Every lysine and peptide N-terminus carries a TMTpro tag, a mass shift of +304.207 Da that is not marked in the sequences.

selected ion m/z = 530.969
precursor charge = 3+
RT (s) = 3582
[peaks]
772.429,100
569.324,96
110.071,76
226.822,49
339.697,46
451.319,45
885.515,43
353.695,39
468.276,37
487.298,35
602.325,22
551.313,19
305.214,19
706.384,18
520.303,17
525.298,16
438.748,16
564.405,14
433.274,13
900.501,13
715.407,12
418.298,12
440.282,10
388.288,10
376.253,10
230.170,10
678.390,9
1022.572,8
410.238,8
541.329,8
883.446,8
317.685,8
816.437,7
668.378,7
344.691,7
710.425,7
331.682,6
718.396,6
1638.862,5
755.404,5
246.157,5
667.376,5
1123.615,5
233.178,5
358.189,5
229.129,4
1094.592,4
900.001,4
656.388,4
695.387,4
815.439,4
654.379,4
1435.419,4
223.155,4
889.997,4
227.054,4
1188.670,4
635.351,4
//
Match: YTHLGIDQLAR
Probability: 99%
Close rivals: nothing close
Modifications: only the fixed ones
Chemical formula: C65[13C]7H116N18[15N]2O20
Bond coverage: 8 of 10
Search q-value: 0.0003
Observed mass: 1589.885 Da
Matched peaks:
- H immonium, 110.07
- y2-NH3, 229.13
- y2, 246.16
- cleaved tag, 305.21
- b3-H2O^2, 344.69
- b3^2, 353.70
- b4^2, 410.24
- b5^2, 438.75
- a1, 440.28
- b1, 468.28
- y4, 487.30
- precursor-NH3^3, 525.30
- a2, 541.33
- b2-H2O, 551.31
- b2, 569.32
- y5, 602.33
- a3, 678.39
- b3, 706.38
- y6, 715.41
- y7-NH3, 755.40
- y7, 772.43
- y8, 885.52
- y9, 1022.57
- y10, 1123.62

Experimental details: Sample origin: Bdellovibrio bacteriovorus HD100. Conditions of this sample: strain: HD100 and K-12 MG1655; material: cell pellet; genotype: wild type; medium: Ca/HEPES buffer. Protease: trypsin. Data were collected on Orbitrap Fusion Lumos.